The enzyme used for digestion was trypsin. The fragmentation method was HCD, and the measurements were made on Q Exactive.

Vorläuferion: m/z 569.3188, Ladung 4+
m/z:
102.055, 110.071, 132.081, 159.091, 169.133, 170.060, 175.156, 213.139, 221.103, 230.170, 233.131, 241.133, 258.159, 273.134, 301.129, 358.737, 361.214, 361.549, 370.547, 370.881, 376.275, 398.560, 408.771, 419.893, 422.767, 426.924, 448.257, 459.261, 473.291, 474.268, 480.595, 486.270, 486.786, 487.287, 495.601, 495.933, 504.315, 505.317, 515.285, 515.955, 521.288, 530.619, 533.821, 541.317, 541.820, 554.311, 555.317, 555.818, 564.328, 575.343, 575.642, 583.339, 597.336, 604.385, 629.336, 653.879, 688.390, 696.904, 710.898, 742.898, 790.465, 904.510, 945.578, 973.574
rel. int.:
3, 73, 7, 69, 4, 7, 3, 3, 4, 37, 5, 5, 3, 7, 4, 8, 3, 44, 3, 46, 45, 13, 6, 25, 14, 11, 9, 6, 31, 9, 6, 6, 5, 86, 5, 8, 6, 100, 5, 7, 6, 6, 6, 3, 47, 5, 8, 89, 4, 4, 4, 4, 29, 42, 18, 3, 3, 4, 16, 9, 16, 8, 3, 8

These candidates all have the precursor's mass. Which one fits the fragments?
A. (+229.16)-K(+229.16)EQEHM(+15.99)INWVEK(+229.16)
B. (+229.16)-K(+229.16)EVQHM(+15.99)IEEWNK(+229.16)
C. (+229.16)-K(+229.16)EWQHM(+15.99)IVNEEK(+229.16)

A = (+229.16)-K(+229.16)EQEHM(+15.99)INWVEK(+229.16). Counting the matched b and y ions gives 15 for A, 2 for B and 3 for C.

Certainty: confident, 99%
Matched peaks:
* 376.275 = y1+
* 505.317 = y2+
* 604.385 = y3+
* 790.465 = y4+
* 904.510 = y5+
* 358.737 = b2++
* 422.767 = b3++
* 973.574 = b4+
* 487.287 = b4++
* 555.818 = b5++
* 370.881 = b5+++
* 629.336 = b6++
* 419.893 = b6+++
* 742.898 = b8++
* 495.601 = b8+++
* 945.578 = a4+
* 273.134 = int NW-CO
* 301.129 = int NW
* 102.055 = immonium E
* 110.071 = immonium H
* 159.091 = immonium W
* 230.170 = tag ion
* 495.933 = b8+++ isotope